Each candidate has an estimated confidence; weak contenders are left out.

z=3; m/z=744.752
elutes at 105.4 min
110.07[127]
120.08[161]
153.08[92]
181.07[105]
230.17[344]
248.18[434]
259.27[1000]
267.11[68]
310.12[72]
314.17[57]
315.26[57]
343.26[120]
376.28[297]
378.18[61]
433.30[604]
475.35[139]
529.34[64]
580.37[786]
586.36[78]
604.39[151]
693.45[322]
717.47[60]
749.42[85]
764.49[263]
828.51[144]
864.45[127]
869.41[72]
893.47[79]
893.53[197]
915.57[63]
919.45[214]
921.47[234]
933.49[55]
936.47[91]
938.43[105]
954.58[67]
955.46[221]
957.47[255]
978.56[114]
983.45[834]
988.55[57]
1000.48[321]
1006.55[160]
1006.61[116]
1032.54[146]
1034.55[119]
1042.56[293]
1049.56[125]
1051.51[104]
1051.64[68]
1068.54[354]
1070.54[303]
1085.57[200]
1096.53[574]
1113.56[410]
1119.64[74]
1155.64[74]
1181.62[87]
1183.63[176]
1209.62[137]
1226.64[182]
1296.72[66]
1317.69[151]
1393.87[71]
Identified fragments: y1 +K(tmt) (376.28), y2 +V (475.35), y3 +E (604.39), y4 +I (717.47), y6 +PT (915.57), b1 +(tmt)-L (343.26), b2 +W (529.34), b3 +G (586.36), b4 +Y (749.42), b10 (1317.69), y7-18 (954.58), y8-18 (1051.64), a1 (315.26), imm. F (120.08), tag ion (230.17)
First choice: (tmt)-LWGYN(-nh3)GLFPGPTIEVK(tmt)
Estimated confidence: 35%
Measured neutral mass: 2231.234 Da

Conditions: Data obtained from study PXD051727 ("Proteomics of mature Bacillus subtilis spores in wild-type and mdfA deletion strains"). The sample originates from Bacillus subtilis PY79. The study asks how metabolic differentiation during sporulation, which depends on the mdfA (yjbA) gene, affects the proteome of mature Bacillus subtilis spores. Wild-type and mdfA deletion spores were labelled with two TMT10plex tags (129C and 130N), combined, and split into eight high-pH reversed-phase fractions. Sample details: strain: PY79; material: mature spores; extract: high pH reversed-phase peptide fraction; fraction: 7. The proteins had been digested by trypsin. Data were collected on Orbitrap Fusion.